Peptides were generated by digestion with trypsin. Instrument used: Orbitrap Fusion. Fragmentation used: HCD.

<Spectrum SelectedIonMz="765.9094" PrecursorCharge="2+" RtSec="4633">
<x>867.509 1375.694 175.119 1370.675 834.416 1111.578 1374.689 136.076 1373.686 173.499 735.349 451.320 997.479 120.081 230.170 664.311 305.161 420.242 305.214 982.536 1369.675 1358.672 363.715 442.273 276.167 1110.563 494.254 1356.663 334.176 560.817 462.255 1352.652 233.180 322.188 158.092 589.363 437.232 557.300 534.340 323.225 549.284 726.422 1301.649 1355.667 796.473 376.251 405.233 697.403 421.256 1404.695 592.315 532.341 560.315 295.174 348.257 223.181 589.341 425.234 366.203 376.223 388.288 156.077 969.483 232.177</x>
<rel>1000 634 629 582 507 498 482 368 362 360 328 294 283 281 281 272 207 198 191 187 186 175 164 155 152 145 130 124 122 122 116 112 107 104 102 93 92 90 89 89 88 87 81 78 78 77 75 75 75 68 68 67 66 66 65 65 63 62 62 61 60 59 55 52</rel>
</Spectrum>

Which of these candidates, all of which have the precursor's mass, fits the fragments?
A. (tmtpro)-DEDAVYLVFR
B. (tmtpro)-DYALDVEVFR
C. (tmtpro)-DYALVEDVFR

Candidate A: (tmtpro)-DEDAVYLVFR.

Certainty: 99%
Peak labels: 175.119 is y1, 322.188 is y2, 421.256 is y3, 534.340 is y4, 697.403 is y5, 796.473 is y6, 867.509 is y7, 982.536 is y8, 1111.578 is y9, 420.242 is b1, 549.284 is b2, 664.311 is b3, 735.349 is b4, 834.416 is b5, 997.479 is b6, 1110.563 is b7, 158.092 is y1-17, 305.161 is y2-17, 969.483 is a6, 334.176 is internal AVY, 376.223 is internal VYL, 120.081 is F immonium, 136.076 is Y immonium, 305.214 is cleaved tag